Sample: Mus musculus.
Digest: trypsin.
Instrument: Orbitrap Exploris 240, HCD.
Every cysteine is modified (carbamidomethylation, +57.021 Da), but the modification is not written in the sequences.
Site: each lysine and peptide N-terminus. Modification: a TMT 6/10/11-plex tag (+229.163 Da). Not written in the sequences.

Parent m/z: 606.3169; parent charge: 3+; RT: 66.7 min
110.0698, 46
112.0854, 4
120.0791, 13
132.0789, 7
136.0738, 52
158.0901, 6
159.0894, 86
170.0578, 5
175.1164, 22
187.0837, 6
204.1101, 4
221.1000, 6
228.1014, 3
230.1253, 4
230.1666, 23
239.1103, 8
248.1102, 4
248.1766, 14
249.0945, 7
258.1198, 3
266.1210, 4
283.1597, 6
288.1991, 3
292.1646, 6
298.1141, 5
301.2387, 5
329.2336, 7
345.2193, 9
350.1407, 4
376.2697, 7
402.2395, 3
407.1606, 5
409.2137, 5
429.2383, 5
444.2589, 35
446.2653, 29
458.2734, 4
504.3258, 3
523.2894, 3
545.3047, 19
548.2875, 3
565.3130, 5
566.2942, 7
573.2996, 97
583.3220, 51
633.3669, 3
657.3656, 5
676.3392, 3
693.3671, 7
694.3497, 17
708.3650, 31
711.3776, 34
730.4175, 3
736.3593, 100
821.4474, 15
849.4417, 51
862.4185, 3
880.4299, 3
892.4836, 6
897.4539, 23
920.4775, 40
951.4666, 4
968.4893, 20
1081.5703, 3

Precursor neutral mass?
1815.929 Da, which is the difference m/z − 1.00728 multiplied by 3.

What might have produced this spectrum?
  VDEYLAWQHTGLR (confidence 99%)

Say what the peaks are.
Imm-H 110.0698
Imm-R-NH3 112.0854
Imm-Y 136.0738
y1-NH3 158.0901
Imm-W 159.0894
y1 175.1164
int(HT-H2O) 221.1000
int(AW-CO) 230.1253
intact tag 230.1666
int(HT) 239.1103
int(AW) 258.1198
int(QH) 266.1210
y5-H2O^2+ 283.1597
y2 288.1991
y5^2+ 292.1646
a1 301.2387
b1 329.2336
y3 345.2193
int(HTGL) 409.2137
y4-NH3 429.2383
b2 444.2589
y4 446.2653
a3 545.3047
y5-H2O 565.3130
y5-NH3 566.2942
b3 573.2996
y5 583.3220
y6-H2O 693.3671
y6-NH3 694.3497
a4 708.3650
y6 711.3776
b4 736.3593
a5 821.4474
b5 849.4417
y7-NH3 880.4299
a6 892.4836
y7 897.4539
b6 920.4775
y8-NH3 951.4666
y8 968.4893
y9 1081.5703

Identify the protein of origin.
Glutathione S-transferase theta-1 (Gstt1, Q64471), residues 95 to 107.

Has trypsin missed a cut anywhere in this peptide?
Missed cleavages: none.

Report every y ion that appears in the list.
y1, y2, y3, y4, y5, y6, y7, y8 and y9.